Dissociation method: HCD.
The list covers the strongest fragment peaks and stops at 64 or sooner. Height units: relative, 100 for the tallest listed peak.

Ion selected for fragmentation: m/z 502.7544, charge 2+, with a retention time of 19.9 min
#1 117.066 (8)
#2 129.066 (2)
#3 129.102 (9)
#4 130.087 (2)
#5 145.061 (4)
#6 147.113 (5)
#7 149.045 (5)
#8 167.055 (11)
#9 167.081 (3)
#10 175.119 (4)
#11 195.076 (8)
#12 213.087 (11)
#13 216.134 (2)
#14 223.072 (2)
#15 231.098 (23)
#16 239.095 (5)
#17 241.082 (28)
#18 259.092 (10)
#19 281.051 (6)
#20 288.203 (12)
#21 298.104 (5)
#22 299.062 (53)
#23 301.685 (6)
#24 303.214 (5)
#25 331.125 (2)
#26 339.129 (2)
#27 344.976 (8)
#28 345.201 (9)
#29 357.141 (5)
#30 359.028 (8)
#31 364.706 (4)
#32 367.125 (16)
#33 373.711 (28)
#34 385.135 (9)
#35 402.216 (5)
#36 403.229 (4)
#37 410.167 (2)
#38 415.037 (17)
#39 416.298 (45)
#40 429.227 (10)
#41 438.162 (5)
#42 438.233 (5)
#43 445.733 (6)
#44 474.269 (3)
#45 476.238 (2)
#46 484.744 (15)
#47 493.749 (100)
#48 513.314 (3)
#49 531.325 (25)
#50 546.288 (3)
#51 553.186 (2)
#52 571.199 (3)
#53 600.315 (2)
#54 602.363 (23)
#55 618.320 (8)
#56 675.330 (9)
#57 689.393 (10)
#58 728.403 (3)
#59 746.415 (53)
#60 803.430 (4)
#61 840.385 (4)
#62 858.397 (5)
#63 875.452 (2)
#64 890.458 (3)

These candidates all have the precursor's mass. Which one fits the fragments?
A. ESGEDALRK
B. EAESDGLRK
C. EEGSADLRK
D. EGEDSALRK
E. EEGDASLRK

Option C.

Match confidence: 0.99
Fragment assignments:
* 147.113 = y1
* 303.214 = y2
* 416.298 = y3
* 531.325 = y4
* 602.363 = y5
* 301.685 = y5 2+
* 689.393 = y6
* 345.201 = y6 2+
* 746.415 = y7
* 373.711 = y7 2+
* 875.452 = y8
* 438.233 = y8 2+
* 259.092 = b2
* 858.397 = b8
* 129.102 = y1-H2O
* 130.087 = y1-NH3
* 513.314 = y4-H2O
* 728.403 = y7-H2O
* 364.706 = y7-H2O 2+
* 429.227 = y8-H2O 2+
* 241.082 = b2-H2O
* 298.104 = b3-H2O
* 385.135 = b4-H2O
* 571.199 = b6-H2O
* 840.385 = b8-H2O
* 231.098 = a2
* 493.749 = precursor-H2O 2+
* 117.066 = int(GS-CO)
* 145.061 = int(GS)
* 331.125 = int(GSAD)